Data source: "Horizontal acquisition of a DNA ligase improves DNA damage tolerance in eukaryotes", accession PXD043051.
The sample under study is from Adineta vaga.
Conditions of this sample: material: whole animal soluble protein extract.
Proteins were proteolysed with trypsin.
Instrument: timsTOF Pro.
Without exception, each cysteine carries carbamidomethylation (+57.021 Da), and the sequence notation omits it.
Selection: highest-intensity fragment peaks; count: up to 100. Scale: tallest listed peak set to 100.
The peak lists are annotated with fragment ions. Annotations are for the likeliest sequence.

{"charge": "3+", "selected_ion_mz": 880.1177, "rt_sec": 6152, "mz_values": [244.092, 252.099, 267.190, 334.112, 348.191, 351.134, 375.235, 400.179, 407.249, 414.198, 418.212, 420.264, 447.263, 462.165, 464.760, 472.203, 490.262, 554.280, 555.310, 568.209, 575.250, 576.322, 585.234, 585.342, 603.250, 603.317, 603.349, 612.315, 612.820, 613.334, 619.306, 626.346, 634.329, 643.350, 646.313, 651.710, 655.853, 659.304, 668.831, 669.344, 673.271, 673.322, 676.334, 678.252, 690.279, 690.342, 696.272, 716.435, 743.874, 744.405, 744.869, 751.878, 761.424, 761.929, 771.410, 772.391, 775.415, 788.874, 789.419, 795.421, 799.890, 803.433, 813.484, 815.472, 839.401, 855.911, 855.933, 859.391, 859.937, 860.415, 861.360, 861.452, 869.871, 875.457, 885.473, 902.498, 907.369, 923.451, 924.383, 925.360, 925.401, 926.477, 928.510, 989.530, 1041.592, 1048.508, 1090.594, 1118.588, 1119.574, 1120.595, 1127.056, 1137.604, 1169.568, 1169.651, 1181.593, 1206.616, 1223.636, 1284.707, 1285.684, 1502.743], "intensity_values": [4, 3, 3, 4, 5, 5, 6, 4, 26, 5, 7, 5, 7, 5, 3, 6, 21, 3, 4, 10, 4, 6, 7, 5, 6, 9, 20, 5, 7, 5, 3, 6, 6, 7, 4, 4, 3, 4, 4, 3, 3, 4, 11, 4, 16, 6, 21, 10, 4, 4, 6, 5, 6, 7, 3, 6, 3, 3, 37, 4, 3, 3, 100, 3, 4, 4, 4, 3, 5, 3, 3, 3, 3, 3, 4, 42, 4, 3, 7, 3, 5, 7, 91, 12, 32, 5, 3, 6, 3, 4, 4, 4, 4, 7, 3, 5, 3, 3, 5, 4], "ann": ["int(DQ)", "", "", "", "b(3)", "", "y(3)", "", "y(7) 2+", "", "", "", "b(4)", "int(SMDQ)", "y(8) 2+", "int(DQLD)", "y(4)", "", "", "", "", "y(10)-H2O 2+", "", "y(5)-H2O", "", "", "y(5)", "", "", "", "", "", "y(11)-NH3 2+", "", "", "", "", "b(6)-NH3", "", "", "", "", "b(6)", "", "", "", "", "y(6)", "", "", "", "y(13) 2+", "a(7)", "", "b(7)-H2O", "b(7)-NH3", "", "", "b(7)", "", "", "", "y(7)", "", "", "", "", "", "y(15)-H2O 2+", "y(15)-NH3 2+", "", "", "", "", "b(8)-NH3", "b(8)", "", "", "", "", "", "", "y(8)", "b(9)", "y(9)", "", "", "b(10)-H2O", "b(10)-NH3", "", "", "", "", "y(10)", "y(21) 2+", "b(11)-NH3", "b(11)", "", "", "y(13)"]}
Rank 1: YLAVNDIISFSMDQLDPLLDSLR (50%) / YLAVNDIISFSMDQLDPLLDSIR (50%)
Leucine and isoleucine cannot be told apart here.